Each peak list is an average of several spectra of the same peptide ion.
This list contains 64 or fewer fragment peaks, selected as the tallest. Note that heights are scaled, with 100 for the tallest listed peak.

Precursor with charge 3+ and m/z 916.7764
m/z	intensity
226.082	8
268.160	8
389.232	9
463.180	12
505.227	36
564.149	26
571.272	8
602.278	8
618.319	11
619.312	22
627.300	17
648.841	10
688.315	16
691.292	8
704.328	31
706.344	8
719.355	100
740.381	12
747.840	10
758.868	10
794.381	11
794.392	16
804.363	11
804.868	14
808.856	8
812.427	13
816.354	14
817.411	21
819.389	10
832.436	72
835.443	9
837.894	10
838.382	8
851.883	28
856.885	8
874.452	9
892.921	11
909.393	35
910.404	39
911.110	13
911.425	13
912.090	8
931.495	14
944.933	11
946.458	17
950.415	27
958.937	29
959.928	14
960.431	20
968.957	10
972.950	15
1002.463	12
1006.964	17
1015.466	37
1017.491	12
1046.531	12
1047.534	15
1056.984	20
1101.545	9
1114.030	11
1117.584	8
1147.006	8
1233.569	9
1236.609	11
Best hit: SNFNDIIHSIIDM[Oxidation]DADVITIENSR
Certainty: 99%
Modifications: oxidation on M13 | Calculated mass: 2747.3072 Da | Explained intensity: 56% | Cleavages seen: 13 of 23 | Stretches of unproven order: S1-N4, D5-I6, H8-I10, D12-M13, E21-R24
Ion assignments: b4 463.180 | y4 505.227 | b10^2 571.272 | y5 618.319 | b11-17^2 619.312 | b6 691.292 | y6 719.355 | y13^2 747.840 | b13^2 758.868 | b7 804.363 | b14^2 816.354 | y7 832.436 | b15^2 851.883 | b16^2 909.393 | prec-17^3 911.110 | y8 931.495 | b17-17^2 950.415 | b17^2 958.937 | y17^2 972.950 | b18-17^2 1006.964 | b18^2 1015.466 | y9 1046.531 | y9 M+1 1047.534 | b19-18^2 1056.984 | b20-17^2 1114.030 | y10 1117.584 | b11-18 1236.609

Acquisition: Biological source: Zea mays. Dissociation method: CID.